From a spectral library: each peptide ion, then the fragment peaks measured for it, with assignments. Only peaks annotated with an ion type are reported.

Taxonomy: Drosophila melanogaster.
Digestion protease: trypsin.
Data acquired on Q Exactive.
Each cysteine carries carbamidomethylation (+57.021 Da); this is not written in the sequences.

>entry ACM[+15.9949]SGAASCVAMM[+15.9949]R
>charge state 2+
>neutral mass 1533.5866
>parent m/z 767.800
870.3635: 1000 = y7
941.4036: 954 = y8
877.4031: 768 = y8-CH4SO
806.3655: 765 = y7-CH4SO
1156.4795: 653 = y11
1069.4680: 597 = y10
232.0742: 590 = b2
524.2296: 588 = y4
948.4350: 293 = y9-CH4SO
783.3271: 287 = y6
1012.4312: 283 = y9
460.2351: 270 = y4-CH4SO
235.0747: 253 = int(M[+15.9949]S)
453.1934: 236 = y3
1239.5254: 190 = y12-CH4SO
1303.5122: 168 = y12
322.1548: 165 = y2
594.1990: 142 = b6
623.3010: 131 = y5
566.2073: 121 = a6
292.0954: 114 = int(M[+15.9949]SG)
723.2749: 110 = y13-H2O(2+)
175.1182: 105 = y1
389.1936: 95 = y3-CH4SO
379.1122: 90 = b3
363.1327: 84 = int(M[+15.9949]SGA)
418.1745: 64 = int(ASCV)
204.0805: 61 = a2
END
Match probability: 90%
Lower-ranked matches: ACM[+15.9949]SGAASCVAM[+15.9949]MR | 10%

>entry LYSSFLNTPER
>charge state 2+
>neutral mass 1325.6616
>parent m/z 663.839
1050.5214: 1000 = y9
136.0757: 565 = imm. Y
249.1600: 555 = a2
729.3912: 324 = y6
616.3043: 253 = y5
876.4590: 189 = y7
963.4918: 182 = y8
277.1541: 163 = b2
401.2146: 108 = y3
228.1343: 91 = int(LN)
175.1187: 89 = y1
502.2643: 73 = y4
1213.5767: 68 = y10
120.0807: 67 = imm. F
384.1877: 64 = y3-NH3
599.2736: 46 = y5-NH3
304.1293: 43 = int(SSF-H2O)
200.1392: 40 = int(LN-CO)
364.1872: 38 = b3
322.1387: 23 = int(SSF)
END
Match probability: 99%